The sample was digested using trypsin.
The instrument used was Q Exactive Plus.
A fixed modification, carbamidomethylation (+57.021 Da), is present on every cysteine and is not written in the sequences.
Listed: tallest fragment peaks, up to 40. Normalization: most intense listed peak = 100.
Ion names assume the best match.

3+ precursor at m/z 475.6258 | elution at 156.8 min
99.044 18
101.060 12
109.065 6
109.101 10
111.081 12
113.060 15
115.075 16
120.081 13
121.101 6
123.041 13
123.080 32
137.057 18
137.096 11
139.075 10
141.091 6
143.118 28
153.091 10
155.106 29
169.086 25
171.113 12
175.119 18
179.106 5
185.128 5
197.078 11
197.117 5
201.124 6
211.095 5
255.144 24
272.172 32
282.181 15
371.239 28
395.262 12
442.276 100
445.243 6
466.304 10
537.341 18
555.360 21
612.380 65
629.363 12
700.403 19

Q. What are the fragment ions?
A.
175.12: y1
272.17: y2
371.24: y3
442.28: y4
555.36: y5
612.38: y6
445.24: b4
629.36: b6
700.40: b7
255.14: y2-NH3
143.12: LG-CO internal
171.11: LG internal
185.13: LA internal
282.18: PLA internal
395.26: PLAL internal
466.30: PLALA internal
537.34: PLALAA internal

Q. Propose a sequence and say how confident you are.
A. YPLALAALGLAVPR
Reliability: 0.99